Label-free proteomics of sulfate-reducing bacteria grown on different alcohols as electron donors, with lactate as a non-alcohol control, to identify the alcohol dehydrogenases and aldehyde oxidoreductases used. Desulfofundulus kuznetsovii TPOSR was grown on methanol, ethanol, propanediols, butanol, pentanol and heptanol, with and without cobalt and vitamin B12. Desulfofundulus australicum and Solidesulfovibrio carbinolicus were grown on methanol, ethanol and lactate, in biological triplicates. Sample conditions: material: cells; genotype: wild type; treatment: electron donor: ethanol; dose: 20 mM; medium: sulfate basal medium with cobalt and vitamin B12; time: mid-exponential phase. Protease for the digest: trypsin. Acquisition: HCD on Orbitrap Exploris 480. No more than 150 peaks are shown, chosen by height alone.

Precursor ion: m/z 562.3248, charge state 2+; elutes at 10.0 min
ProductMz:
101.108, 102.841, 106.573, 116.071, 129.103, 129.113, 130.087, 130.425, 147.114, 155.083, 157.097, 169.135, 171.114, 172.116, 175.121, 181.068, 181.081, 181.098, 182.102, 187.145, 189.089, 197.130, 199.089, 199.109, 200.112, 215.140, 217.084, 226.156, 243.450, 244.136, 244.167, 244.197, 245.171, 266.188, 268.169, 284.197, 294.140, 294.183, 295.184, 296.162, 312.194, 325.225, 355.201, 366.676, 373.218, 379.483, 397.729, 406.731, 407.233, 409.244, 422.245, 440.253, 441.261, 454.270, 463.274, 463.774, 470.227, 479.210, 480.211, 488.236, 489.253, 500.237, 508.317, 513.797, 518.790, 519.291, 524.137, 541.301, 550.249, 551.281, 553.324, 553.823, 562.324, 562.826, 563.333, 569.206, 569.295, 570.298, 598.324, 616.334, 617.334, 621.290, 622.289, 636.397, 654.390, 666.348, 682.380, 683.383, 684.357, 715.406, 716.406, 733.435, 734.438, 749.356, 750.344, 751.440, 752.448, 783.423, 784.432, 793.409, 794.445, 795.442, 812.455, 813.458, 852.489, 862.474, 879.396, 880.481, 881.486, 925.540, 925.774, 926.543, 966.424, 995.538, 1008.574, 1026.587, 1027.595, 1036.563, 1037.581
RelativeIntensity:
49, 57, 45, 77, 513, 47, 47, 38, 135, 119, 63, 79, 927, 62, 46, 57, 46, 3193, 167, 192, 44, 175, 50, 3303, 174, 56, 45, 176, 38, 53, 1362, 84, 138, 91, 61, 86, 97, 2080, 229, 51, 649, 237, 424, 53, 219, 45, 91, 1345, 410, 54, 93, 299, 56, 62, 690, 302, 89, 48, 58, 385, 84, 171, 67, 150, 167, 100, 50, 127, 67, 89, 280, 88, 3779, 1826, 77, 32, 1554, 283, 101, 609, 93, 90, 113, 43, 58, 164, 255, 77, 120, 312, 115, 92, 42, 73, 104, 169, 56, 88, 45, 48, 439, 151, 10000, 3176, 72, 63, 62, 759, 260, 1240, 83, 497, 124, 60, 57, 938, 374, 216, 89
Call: PTIPVKDEPK 0.99
Mods: none
Error: +5.8 ppm
Share of listed intensity explained: 91%
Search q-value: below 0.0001
Measured neutral mass: 1122.635 Da
Residues the ladder does not order: none
Fragment ions: K immonium at 101.108, y1-H2O at 129.103, y1-NH3 at 130.087, y1 at 147.114, PV-CO internal at 169.135, a2 at 171.114, a2 13C at 172.116, b2-H2O at 181.098, b2-H2O 13C at 182.102, TI-CO internal at 187.145, PV internal at 197.130, b2 at 199.109, b2 13C at 200.112, TI internal at 215.140, y2-H2O at 226.156, y2 at 244.167, y2 13C at 245.171, a3 at 284.197, b3-H2O at 294.183, b3-H2O 13C at 295.184, b3 at 312.194, PVK internal at 325.225, y3-H2O at 355.201, y7-H2O^2+ at 397.729, y7^2+ at 406.731, y7^2+ 13C at 407.233, b4 at 409.244, PVKD internal at 440.253, PVKD internal 13C at 441.261, y8-H2O^2+ at 454.270, y8^2+ at 463.274, y8^2+ 13C at 463.774, y4-H2O at 470.227, y4 at 488.236, b5 at 508.317, y9^2+ at 513.797, precursor-H2O^2+ at 553.324, precursor-H2O^2+ 13C at 553.823, precursor^2+ at 562.324, precursor^2+ 13C at 562.826, PVKDE internal at 569.295, PVKDE internal 13C at 570.298, y5-H2O at 598.324, y5 at 616.334, y5 13C at 617.334, PVKDEP internal at 666.348, y6 at 715.406, y6 13C at 716.406, b7-H2O at 733.435, b7-H2O 13C at 734.438, b7 at 751.440, b7 13C at 752.448, y7-H2O at 794.445, y7-H2O 13C at 795.442, y7 at 812.455, y7 13C at 813.458, a8 at 852.489, b8-H2O at 862.474, b8 at 880.481, b8 13C at 881.486, y8 at 925.540, y8 13C at 926.543, y9-H2O at 1008.574, y9 at 1026.587, y9 13C at 1027.595